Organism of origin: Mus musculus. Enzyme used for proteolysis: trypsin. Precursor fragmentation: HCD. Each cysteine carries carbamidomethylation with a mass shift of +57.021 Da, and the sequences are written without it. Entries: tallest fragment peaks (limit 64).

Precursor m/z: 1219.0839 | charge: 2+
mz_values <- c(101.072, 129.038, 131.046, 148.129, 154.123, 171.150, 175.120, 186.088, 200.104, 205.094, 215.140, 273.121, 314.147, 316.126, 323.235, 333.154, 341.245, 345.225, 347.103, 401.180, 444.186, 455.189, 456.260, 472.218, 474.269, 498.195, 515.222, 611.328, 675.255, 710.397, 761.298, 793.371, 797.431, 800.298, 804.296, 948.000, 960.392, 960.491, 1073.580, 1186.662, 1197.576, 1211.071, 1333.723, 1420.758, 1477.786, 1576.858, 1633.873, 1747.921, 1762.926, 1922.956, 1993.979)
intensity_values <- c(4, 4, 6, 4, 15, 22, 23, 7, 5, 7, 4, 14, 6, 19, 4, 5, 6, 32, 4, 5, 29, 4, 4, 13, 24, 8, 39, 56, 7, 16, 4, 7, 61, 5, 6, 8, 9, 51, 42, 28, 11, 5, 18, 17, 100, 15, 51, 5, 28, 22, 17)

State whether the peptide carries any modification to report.
Yes, this peptide carries carbamylation on the N-terminus.

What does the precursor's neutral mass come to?
That works out to 2436.153 Da: (m/z − 1.00728) × 2.

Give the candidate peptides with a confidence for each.
* (carb)-SGQQACEGVGSFLLYSVHEGIR (0.85)
* none of these (0.15)

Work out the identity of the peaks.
[(1477.786, "y13"), (797.431, "y7"), (611.328, "y5"), (1633.873, "y15"), (960.491, "y8"), (1073.580, "y9"), (515.222, "b5"), (345.225, "y3"), (444.186, "b4"), (1186.662, "y10"), (1762.926, "y16"), (474.269, "y4"), (175.120, "y1"), (1922.956, "y17"), (316.126, "b3"), (1333.723, "y11"), (1420.758, "y12"), (1993.979, "y18"), (710.397, "y6"), (1576.858, "y14"), (960.392, "b9"), (498.195, "b5-NH3"), (186.088, "internal GQ"), (675.255, "b6"), (314.147, "internal GQQ"), (804.296, "b7"), (131.046, "b1"), (200.104, "internal QA"), (347.103, "internal CEG"), (101.072, "immonium Q"), (456.260, "y4-H2O")]

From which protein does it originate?
Prolow-density lipoprotein receptor-related protein 1 (Lrp1, Q91ZX7), residues 1882 to 1903.

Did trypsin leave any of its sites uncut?
No, none.

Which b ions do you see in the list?
b1, b3, b4, b5, b6, b7 and b9.

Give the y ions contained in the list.
y1, y3, y4, y5, y6, y7, y8, y9, y10, y11, y12, y13, y14, y15, y16, y17 and y18.